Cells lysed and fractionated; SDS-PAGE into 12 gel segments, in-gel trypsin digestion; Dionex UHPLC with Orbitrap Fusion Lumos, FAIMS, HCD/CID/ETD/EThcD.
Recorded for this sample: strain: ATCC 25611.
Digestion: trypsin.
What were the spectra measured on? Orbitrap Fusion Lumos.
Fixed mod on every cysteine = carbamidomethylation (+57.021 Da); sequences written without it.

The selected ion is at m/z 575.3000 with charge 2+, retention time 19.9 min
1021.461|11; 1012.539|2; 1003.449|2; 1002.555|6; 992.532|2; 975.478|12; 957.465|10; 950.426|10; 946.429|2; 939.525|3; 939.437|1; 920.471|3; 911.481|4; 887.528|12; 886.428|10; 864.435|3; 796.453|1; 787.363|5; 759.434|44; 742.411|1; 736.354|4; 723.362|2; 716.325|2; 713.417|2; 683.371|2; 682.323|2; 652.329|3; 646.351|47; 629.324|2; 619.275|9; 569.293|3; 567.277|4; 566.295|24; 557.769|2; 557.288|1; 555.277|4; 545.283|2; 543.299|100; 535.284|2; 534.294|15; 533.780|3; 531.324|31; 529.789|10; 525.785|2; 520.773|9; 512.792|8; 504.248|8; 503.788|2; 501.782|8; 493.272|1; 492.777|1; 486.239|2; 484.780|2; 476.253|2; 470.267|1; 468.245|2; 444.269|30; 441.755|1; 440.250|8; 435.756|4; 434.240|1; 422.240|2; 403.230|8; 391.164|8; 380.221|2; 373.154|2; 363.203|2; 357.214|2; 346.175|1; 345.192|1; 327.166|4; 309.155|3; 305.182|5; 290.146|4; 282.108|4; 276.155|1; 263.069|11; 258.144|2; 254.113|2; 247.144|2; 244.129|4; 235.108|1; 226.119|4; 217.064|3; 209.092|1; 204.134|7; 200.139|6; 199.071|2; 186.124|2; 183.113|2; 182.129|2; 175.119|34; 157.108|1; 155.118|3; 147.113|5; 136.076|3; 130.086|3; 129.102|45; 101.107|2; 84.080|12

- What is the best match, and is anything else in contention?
  M(+15.99)DKIDKLDR 99%

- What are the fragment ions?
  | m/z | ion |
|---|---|
| 175.119 | y1 |
| 290.146 | y2 |
| 403.230 | y3 |
| 531.324 | y4 |
| 646.351 | y5 |
| 759.434 | y6 |
| 380.221 | y6(2+) |
| 887.528 | y7 |
| 444.269 | y7(2+) |
| 1002.555 | y8 |
| 501.782 | y8(2+) |
| 263.069 | b2 |
| 391.164 | b3 |
| 504.248 | b4 |
| 619.275 | b5 |
| 975.478 | b8 |
| 157.108 | y1-H2O |
| 629.324 | y5-NH3 |
| 742.411 | y6-NH3 |
| 435.756 | y7-NH3(2+) |
| 492.777 | y8-H2O(2+) |
| 493.272 | y8-NH3(2+) |
| 199.071 | b2-CH4SO |
| 327.166 | b3-CH4SO |
| 373.154 | b3-H2O |
| 440.250 | b4-CH4SO |
| 486.239 | b4-H2O |
| 555.277 | b5-CH4SO |
| 683.371 | b6-CH4SO |
| 796.453 | b7-CH4SO |
| 911.481 | b8-CH4SO |
| 957.465 | b8-H2O |
| 476.253 | a4 |
| 543.299 | p-CH4SO(2+) |
| 566.295 | p-H2O(2+) |
| 244.129 | DK internal |
| 357.214 | DKI internal |
| 84.080 | imm K-NH3 |
| 101.107 | imm K |
Likely interfering peptide: KAYAM(+15.99)TYTGK (2+, m/z 575.28): y1 147.113, b2 200.139, y2 204.134, y3 305.182, b3 363.203, b4 434.240, y4 468.245, y5 569.293, b6 682.323, y6 716.325, y7 787.363, b8 946.429, y8 950.426, b9 1003.449, y9 1021.461